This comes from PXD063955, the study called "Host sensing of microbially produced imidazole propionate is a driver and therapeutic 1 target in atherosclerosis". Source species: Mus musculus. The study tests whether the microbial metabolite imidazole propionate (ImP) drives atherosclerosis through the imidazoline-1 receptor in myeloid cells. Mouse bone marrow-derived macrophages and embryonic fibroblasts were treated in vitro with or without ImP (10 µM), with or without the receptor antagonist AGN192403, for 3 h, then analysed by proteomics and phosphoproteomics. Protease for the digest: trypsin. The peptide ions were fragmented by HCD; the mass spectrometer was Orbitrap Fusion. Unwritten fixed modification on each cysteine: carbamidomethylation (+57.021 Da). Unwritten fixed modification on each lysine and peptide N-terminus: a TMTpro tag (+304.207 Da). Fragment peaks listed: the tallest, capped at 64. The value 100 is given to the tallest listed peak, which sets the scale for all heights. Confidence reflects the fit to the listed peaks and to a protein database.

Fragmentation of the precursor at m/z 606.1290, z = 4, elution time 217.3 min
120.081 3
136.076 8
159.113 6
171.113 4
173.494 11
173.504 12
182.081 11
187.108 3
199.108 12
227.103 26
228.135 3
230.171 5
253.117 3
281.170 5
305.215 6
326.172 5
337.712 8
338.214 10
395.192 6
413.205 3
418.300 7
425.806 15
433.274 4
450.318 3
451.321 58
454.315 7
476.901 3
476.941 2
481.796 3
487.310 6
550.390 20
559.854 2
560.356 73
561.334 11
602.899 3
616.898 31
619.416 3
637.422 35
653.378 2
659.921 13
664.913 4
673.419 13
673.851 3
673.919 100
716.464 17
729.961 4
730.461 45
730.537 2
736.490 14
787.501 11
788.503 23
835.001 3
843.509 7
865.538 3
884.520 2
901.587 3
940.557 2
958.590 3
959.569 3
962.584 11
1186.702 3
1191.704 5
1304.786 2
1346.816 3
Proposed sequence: LKGPDINLPEVSVK
Assignment confidence: 0.99
Calculated mass: 2420.4824 Da | Precursor mass error: +1.8 ppm | Matched intensity: 69% | Protein match: AHNAK nucleoprotein (Ahnak, E9Q616) | Location: 681-694 | Organism: Mus musculus | Order taken from the database: P4-D5
Explained peaks:
| m/z | ion |
|---|---|
| 159.11 | internal VS-CO |
| 187.11 | internal VS |
| 199.11 | internal PE-CO |
| 227.10 | internal PE |
| 228.14 | internal IN |
| 305.22 | intact tag |
| 326.17 | internal PDI |
| 413.21 | internal PEVS |
| 418.30 | b1 |
| 425.81 | b2++ |
| 433.27 | y5++ |
| 451.32 | y1 |
| 454.32 | b3++ |
| 481.80 | y6++ |
| 550.39 | y2 |
| 560.36 | b5++ |
| 616.90 | b6++ |
| 619.42 | y3-H2O |
| 637.42 | y3 |
| 664.91 | b7-H2O++ |
| 673.92 | b7++ |
| 730.46 | b8++ |
| 736.49 | y4 |
| 835.00 | b10-NH3++ |
| 843.51 | b10++ |
| 865.54 | y5 |
| 962.58 | y6 |